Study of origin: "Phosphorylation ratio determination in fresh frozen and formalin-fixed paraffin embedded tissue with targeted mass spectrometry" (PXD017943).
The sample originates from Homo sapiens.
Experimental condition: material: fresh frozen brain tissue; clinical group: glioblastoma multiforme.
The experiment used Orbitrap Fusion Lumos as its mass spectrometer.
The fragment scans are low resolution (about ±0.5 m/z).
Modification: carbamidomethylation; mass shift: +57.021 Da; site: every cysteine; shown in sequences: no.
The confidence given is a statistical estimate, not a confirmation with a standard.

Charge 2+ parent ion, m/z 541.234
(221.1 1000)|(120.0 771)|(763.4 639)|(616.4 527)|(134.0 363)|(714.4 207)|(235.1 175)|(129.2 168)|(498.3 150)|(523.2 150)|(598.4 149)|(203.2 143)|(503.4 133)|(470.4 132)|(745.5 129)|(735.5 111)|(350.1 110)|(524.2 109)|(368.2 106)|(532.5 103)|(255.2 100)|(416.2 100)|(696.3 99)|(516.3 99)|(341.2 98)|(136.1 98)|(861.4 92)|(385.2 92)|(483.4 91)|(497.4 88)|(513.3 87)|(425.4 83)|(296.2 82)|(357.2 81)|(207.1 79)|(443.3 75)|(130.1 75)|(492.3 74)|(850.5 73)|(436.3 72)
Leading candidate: KS[+79.9663]FASLFSD
Conf.: fairly high
Mods: phosphorylation on S2
Molecular formula: C46H69N10O18P
Calculated mass: 1080.4529 Da
Matched intensity: 66%
Bonds covered: 5 of 8
Interpreted peaks: F immonium 120.0 | y1 134.0 | y2-H2O 203.2 | y2 221.1 | b2 296.2 | y3-H2O 350.1 | y3 368.2 | b4-H3PO4 416.2 | b3 443.3 | b4-NH3 497.4 | b5-H3PO4 503.4 | parent-H2O++ 532.5 | b6-H3PO4 616.4 | b6-H2O 696.3 | b6 714.4 | b7-H3PO4 763.4 | b8-H3PO4 850.5 | b7 861.4